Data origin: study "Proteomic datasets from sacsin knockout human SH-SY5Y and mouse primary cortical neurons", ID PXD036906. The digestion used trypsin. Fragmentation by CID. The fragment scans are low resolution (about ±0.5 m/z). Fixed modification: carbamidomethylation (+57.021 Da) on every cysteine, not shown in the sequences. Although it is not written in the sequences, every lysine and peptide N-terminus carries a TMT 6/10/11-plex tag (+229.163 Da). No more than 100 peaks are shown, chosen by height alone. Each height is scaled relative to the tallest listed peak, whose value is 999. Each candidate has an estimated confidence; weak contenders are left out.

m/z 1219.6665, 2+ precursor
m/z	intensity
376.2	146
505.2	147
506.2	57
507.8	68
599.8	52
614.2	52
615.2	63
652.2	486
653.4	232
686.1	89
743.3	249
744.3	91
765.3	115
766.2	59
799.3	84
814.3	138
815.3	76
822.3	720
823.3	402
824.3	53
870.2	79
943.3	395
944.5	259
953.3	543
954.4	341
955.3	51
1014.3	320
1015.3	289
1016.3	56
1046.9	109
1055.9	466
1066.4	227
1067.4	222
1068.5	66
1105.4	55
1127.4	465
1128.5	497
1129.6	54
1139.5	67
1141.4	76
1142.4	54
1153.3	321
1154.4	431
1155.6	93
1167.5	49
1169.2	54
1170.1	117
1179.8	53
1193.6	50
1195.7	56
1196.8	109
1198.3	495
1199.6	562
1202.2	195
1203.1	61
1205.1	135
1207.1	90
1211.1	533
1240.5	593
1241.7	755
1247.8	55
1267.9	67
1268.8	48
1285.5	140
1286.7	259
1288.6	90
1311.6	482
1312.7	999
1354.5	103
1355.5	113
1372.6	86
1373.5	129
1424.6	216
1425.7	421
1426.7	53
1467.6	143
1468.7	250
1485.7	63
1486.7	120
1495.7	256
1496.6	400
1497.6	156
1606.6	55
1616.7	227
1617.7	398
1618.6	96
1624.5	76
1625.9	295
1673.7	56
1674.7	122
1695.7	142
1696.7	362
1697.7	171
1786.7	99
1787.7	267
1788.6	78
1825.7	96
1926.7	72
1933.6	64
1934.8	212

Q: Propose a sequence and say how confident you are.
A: VPSTEAEALASSLMGLFEK
ID confidence: 0.99

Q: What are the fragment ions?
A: y1 376.2 | y2 505.2 | y3 652.2 | y4 765.3 | y5 822.3 | y6 953.3 | y7 1066.4 | y8 1153.3 | y9 1240.5 | y10 1311.6 | y11 1424.6 | y12 1495.7 | y14 1695.7 | y18++ 1055.9 | b4 614.2 | b5 743.3 | b6 814.3 | b7 943.3 | b8 1014.3 | b9 1127.4 | b10 1198.3 | b11 1285.5 | b12 1372.6 | b13 1485.7 | b14 1616.7 | b15 1673.7 | b16 1786.7 | y13-H2O 1606.6 | b12-H2O 1354.5 | b13-H2O 1467.6 | y2 M+1 506.2 | y3 M+1 653.4 | b5 M+1 744.3 | y4 M+1 766.2 | b6 M+1 815.3 | y5 M+1 823.3 | b7 M+1 944.5 | y6 M+1 954.4

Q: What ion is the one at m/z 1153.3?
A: The signal at m/z 1153.3 corresponds to y8, namely the last 8 residues (SLMGLFEK), charge 1+.